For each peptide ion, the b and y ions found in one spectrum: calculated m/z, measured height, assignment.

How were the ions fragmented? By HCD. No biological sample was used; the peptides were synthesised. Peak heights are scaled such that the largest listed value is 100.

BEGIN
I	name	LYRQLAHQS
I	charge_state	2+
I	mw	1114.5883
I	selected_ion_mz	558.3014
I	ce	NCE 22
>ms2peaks
1. 106.050 ... 1 <y1>
2. 234.108 ... 18 <y2>
3. 277.155 ... 1 <b2>
4. 371.167 ... 12 <y3>
5. 420.228 ... 2 <y7^2+>
6. 433.256 ... 3 <b3>
7. 441.751 ... 15 <b7^2+>
8. 442.204 ... 5 <y4>
9. 505.780 ... 100 <b8^2+>
10. 561.314 ... 1 <b4>
11. 674.398 ... 8 <b5>
12. 683.347 ... 2 <y6>
13. 745.436 ... 16 <b6>
14. 839.448 ... 3 <y7>
15. 882.494 ... 30 <b7>
END

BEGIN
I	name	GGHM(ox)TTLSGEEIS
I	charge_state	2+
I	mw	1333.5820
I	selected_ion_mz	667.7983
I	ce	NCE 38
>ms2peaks
1. 106.050 ... 30 <y1>
2. 110.071 ... 53 <immonium H>
3. 219.134 ... 95 <y2>
4. 252.109 ... 100 <b3>
5. 399.145 ... 87 <b4>
6. 401.182 ... 4 <b8^2+>
7. 429.692 ... 12 <b9^2+>
8. 494.214 ... 11 <b10^2+>
9. 500.192 ... 46 <b5>
10. 601.240 ... 43 <b6>
11. 714.324 ... 78 <b7>
12. 801.356 ... 39 <b8>
13. 858.377 ... 34 <b9>
14. 987.420 ... 78 <b10>
15. 1116.463 ... 50 <b11>
END

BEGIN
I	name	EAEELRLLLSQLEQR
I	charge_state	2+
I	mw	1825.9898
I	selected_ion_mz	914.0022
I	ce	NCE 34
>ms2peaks
1. 175.119 ... 49 <y1>
2. 201.087 ... 11 <b2>
3. 303.178 ... 97 <y2>
4. 330.130 ... 10 <b3>
5. 432.220 ... 7 <y3>
6. 459.172 ... 11 <b4>
7. 534.308 ... 3 <b9^2+>
8. 545.304 ... 10 <y4>
9. 572.256 ... 4 <b5>
10. 628.378 ... 8 <y10^2+>
11. 673.363 ... 9 <y5>
12. 684.920 ... 100 <y11^2+>
13. 728.357 ... 14 <b6>
14. 749.441 ... 47 <y12^2+>
15. 760.395 ... 32 <y6>
16. 813.962 ... 5 <y13^2+>
17. 849.481 ... 62 <y14^2+>
18. 873.479 ... 38 <y7>
19. 954.525 ... 12 <b8>
20. 986.563 ... 38 <y8>
21. 1067.609 ... 21 <b9>
22. 1099.647 ... 45 <y9>
23. 1154.642 ... 8 <b10>
24. 1282.700 ... 20 <b11>
25. 1395.784 ... 14 <b12>
26. 1524.827 ... 52 <b13>
27. 1652.885 ... 10 <b14>
END

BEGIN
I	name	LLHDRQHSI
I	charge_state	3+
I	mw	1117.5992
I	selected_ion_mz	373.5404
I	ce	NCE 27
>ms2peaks
1. 110.071 ... 19 <immonium H>
2. 132.102 ... 6 <y1>
3. 219.134 ... 10 <y2>
4. 227.175 ... 5 <b2>
5. 356.193 ... 3 <y3>
6. 364.234 ... 2 <b3>
7. 378.193 ... 4 <y6^2+>
8. 446.723 ... 100 <y7^2+>
9. 450.744 ... 6 <b7^2+>
10. 479.261 ... 1 <b4>
11. 494.260 ... 19 <b8^2+>
12. 503.265 ... 43 <y8^2+>
13. 635.362 ... 1 <b5>
14. 640.353 ... 6 <y5>
15. 755.379 ... 20 <y6>
16. 763.421 ... 3 <b6>
17. 892.438 ... 3 <y7>
END

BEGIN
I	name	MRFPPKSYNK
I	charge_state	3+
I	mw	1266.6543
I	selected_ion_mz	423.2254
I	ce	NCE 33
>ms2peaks
1. 147.113 ... 47 <y1>
2. 218.112 ... 8 <b3^2+>
3. 261.156 ... 20 <y2>
4. 266.639 ... 7 <b4^2+>
5. 288.149 ... 34 <b2>
6. 315.165 ... 3 <b5^2+>
7. 379.213 ... 7 <b6^2+>
8. 417.229 ... 3 <y7^2+>
9. 422.729 ... 16 <b7^2+>
10. 424.219 ... 7 <y3>
11. 435.217 ... 100 <b3>
12. 511.251 ... 30 <y4>
13. 532.270 ... 5 <b4>
14. 639.346 ... 9 <y5>
15. 736.399 ... 8 <y6>
16. 757.418 ... 8 <b6>
END

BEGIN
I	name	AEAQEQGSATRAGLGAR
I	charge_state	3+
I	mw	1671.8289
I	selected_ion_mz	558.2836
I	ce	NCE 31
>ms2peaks
1. 175.119 ... 7 <y1>
2. 201.087 ... 43 <b2>
3. 272.124 ... 8 <b3>
4. 400.183 ... 3 <b4>
5. 401.238 ... 2 <y8^2+>
6. 436.757 ... 5 <y9^2+>
7. 508.783 ... 44 <y11^2+>
8. 572.813 ... 45 <y12^2+>
9. 637.334 ... 91 <y13^2+>
10. 701.363 ... 42 <y14^2+>
11. 736.882 ... 100 <y15^2+>
12. 801.403 ... 4 <y16^2+>
END